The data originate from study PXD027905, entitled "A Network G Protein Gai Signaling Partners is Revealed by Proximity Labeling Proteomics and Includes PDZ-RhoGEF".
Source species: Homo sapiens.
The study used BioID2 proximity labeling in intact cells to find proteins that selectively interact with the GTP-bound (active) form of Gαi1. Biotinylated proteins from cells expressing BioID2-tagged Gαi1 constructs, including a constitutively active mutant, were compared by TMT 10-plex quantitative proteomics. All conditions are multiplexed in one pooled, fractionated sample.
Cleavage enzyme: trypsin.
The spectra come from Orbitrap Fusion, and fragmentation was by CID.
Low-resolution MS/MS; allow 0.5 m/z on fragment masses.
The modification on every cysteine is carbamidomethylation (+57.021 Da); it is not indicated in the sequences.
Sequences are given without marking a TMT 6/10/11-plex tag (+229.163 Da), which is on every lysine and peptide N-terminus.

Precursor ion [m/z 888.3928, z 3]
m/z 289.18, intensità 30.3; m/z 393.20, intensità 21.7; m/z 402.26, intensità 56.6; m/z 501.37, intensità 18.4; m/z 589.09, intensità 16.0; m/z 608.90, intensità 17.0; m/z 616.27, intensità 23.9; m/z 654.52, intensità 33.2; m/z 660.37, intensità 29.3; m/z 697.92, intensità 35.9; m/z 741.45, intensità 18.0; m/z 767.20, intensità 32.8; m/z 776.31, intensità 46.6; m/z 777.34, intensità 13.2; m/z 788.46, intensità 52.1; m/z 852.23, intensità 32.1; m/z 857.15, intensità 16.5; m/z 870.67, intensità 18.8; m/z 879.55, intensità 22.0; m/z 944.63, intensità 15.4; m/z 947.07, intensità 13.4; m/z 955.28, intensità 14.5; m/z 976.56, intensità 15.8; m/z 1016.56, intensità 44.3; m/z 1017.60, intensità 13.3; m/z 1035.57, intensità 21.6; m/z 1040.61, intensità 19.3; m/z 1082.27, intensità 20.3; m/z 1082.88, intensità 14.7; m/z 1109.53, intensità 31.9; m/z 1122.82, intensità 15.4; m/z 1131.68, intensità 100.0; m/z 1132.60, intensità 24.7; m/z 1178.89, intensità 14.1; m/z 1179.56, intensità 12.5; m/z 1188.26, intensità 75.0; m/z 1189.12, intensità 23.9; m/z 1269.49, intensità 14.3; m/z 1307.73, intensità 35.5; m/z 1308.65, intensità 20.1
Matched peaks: 289.18 y(2) +NR; 402.26 y(3) +I; 501.37 y(4) +V; 616.27 y(5) +D; 776.31 y(6) +C; 1109.53 y(9) +SMD; 1269.49 y(10) +C; 393.20 b(1) +Y; 660.37 b(4) +GPI; 788.46 b(5) +Q; 1016.56 b(7) +VE; 1307.73 b(9) +CM; 654.52 b(9)++; 697.92 b(10)++ +S; 944.63 b(14)++; 1082.27 b(16)++ +CD; 1131.68 b(17)++ +V; 1188.26 b(18)++ +I; 777.34 y(6) M+1; 1017.60 b(7) M+1; 1308.65 b(9) M+1
Peptide call: YGPIQVECMSCSMDCDVINR [99%]
PTMs: only the fixed ones | Precursor error: +1.7 ppm | Intensity explained: 67% | Backbone bonds with an ion: 12 of 19 | Protein: Receptor-type tyrosine-protein phosphatase kappa (PTPRK, Q15262) | Protein's organism: Homo sapiens